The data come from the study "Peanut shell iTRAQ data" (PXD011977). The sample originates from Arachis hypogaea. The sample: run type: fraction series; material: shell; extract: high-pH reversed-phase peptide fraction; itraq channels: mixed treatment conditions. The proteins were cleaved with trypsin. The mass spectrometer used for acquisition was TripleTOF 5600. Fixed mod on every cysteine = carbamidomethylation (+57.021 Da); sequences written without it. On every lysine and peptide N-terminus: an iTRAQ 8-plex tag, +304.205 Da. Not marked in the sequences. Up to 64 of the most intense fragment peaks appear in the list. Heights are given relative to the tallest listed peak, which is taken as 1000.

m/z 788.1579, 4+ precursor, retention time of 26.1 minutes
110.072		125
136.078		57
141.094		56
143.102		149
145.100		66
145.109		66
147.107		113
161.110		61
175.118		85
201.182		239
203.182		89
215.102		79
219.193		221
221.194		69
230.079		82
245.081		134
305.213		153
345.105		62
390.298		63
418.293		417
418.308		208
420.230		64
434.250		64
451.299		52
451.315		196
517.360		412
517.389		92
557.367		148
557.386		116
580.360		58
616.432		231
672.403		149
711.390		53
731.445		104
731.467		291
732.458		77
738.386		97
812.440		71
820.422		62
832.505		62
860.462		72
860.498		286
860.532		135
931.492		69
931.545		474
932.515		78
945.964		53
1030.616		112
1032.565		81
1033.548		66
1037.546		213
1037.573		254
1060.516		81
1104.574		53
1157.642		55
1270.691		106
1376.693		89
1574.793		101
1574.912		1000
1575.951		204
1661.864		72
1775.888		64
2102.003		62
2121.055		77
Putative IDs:
- LVVDEAVNDDNSVVAMHPQTMEK 0.99
Chemical formula: C120[13C]14H221N35[15N]2O45S2; Precursor mass error: +1.0 ppm; Share of listed intensity explained: 44%; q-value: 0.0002; Organism: Arachis hypogaea
What each peak is: imm(H) = 110.072; int. VD = 215.102; whole tag = 305.213; int. NDD = 345.105; a1+ = 390.298; b1+ = 418.293; y1+ = 451.315; b2+ = 517.360; y2+ = 580.360; b3+ = 616.432; y3+ = 711.390; b4+ = 731.467; y10++ = 738.386; y4+ = 812.440; a5+ = 832.505; b5+ = 860.498; b6+ = 931.545; y14++ = 945.964; b7+ = 1030.616; y6+ = 1037.573; y16++ = 1060.516; y9+ = 1376.693; y12+ = 1661.864; y13+ = 1775.888; y16-H2O+ = 2102.003